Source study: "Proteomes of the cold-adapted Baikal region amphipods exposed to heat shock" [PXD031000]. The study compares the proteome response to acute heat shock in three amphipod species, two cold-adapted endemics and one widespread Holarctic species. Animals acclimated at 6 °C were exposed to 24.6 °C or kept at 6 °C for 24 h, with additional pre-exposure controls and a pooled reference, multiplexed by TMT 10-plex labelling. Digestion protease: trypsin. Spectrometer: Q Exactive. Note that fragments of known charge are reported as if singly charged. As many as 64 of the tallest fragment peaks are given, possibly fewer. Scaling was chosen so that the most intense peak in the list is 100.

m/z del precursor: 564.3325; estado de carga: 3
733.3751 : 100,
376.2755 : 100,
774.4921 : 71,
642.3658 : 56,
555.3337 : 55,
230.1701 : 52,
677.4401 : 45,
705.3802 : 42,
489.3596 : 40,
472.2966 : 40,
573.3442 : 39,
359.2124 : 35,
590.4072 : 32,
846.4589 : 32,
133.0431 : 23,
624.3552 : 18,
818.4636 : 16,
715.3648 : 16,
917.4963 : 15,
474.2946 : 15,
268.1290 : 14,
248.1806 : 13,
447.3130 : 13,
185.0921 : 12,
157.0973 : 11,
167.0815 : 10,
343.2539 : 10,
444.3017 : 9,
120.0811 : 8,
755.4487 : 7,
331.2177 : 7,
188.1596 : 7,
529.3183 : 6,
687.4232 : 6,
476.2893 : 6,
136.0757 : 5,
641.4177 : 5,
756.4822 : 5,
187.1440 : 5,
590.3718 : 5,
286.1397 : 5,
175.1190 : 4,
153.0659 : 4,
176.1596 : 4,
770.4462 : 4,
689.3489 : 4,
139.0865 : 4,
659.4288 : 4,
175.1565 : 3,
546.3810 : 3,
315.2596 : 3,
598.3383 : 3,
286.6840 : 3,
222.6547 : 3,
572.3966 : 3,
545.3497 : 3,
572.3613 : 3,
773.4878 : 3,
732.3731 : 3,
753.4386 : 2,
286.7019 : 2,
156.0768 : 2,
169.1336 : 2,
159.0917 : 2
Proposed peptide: [+229.1629]-EITC[+57.0215]LAPSTIK[+229.1629], 0.99
Molecular formula: C69[13C]8H133N15[15N]2O22S
Calculated monoisotopic mass: 1689.9741 Da
Precursor error: +0.9 ppm
Bonds covered: 10 of 10
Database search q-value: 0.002
Measured neutral mass: 1689.976 Da
Annotation: immonium C(cam) = 133.0431 | internal PS-CO = 157.0973 | internal PS-H2O = 167.0815 | internal PS = 185.0921 | intact tag = 230.1701 | internal PST-H2O = 268.1290 | internal PST = 286.1397 | y3-H2O 2+ = 286.7019 | a1 = 331.2177 | b1 = 359.2124 | y1 = 376.2755 | a2 = 444.3017 | b2 = 472.2966 | y2 = 489.3596 | a3 = 545.3497 | b3-H2O = 555.3337 | y3-H2O = 572.3966 | b3 = 573.3442 | y3 = 590.4072 | y4-H2O = 659.4288 | y4 = 677.4401 | a4 = 705.3802 | b4-H2O = 715.3648 | b4 = 733.3751 | y5-H2O = 756.4822 | y5 = 774.4921 | a5 = 818.4636 | b5 = 846.4589 | b6 = 917.4963